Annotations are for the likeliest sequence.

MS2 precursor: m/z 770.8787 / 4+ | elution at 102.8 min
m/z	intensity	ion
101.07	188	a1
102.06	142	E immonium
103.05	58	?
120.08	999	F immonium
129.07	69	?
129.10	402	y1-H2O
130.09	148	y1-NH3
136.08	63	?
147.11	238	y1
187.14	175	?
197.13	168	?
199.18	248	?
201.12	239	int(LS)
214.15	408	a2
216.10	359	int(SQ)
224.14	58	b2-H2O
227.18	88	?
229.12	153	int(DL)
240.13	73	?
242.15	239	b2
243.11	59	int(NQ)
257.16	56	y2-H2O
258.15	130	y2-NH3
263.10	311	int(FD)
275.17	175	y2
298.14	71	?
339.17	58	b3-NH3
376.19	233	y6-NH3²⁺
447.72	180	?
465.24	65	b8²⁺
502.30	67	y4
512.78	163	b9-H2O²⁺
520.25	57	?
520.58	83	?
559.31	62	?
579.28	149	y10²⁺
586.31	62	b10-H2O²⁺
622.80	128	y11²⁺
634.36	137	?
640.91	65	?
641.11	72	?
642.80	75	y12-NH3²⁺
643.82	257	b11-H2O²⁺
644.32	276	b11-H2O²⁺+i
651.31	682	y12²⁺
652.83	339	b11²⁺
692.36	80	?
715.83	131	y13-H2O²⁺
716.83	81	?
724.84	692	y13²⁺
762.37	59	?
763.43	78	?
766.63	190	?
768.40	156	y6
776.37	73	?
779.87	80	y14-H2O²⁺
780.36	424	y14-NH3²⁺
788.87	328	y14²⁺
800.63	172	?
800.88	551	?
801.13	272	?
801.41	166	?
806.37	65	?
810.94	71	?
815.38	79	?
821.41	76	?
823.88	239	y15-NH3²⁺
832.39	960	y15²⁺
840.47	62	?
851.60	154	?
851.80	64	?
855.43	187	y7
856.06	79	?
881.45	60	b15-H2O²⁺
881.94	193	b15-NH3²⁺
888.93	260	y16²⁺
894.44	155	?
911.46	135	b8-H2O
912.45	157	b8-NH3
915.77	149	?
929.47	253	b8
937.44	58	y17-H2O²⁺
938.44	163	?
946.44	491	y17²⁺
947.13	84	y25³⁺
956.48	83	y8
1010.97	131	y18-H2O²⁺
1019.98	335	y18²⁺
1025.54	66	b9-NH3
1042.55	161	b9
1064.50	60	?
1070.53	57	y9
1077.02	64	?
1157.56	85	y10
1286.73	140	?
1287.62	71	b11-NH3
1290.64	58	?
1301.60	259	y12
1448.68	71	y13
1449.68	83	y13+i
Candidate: QINQKDTTLFDLSQFGSSNTSHENLQK, probability 99%
PTMs: none
Chemical formula: C131H206N38O48
Mass error: +0.3 ppm
Protein: DNA mismatch repair protein Msh3 (MSH3, P20585)
Location: 189-215
Order taken from the database: Q1-I2, N3-T8, H22-E23, N24-L25

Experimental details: Sample organism: Homo sapiens. Conditions of this sample: strain: K562; material: cytoplasmic fraction; extract: total protein; method: nanoLC-MS/MS Q Exactive Plus, data-dependent. The digestion used trypsin. The method of fragmentation was HCD.